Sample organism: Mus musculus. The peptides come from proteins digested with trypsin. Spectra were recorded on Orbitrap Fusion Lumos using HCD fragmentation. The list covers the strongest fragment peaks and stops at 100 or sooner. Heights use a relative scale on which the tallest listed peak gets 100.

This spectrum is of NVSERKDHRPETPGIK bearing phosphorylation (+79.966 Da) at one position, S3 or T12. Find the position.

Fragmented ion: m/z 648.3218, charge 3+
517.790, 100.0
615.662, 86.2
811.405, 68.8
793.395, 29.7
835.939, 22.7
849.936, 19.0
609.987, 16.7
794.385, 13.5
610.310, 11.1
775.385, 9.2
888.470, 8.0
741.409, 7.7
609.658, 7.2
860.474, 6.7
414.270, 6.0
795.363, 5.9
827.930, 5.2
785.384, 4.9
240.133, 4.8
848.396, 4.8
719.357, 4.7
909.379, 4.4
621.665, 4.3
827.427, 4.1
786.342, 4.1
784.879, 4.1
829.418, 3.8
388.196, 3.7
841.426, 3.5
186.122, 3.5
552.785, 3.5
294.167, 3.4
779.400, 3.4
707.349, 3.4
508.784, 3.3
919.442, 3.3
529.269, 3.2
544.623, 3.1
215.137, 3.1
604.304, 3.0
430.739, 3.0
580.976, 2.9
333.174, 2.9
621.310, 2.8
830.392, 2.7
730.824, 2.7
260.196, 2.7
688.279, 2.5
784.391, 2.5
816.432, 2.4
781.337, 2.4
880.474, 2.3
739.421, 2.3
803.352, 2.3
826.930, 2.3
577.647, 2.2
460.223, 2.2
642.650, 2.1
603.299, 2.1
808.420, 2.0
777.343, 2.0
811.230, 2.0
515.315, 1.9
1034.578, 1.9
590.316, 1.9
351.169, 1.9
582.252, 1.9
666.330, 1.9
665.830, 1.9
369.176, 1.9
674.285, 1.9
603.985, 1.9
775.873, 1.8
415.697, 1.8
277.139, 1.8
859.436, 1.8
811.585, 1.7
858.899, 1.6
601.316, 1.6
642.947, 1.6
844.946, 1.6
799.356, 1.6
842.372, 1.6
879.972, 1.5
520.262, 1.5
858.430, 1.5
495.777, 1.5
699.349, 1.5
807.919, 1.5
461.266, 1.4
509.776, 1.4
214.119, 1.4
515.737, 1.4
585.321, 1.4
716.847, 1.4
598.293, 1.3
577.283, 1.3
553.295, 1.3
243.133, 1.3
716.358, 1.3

For y9++ at 517.790, y7 at 741.409 and b7 at 909.379, S3 gives a match and placement on T12 gives none. NVS[Phospho]ERKDHRPETPGIK, with S3 as the site.

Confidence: very strong, 99%
Peaks accounted for: 186.122: a2, 214.119: b2, 260.196: y2, 294.167: internal HR, 414.270: y4, 508.784: y9-H2O++, 515.315: y5, 517.790: y9++, 520.262: internal HRPE, 529.269: internal ERKD, 552.785: b9-H3PO4++, 577.283: y14+++, 601.316: b10-H3PO4++, 615.662: prec-H3PO4+++, 642.650: prec-NH3+++, 665.830: b11-H3PO4++, 666.330: b11-H3PO4++ isotope, 716.358: b12-H3PO4++, 741.409: y7, 793.395: b14-H3PO4++, 811.405: b7-H3PO4, 816.432: y14-H3PO4++, 842.372: b14++, 849.936: b15-H3PO4++, 880.474: y8-NH3, 909.379: b7, 1034.578: y9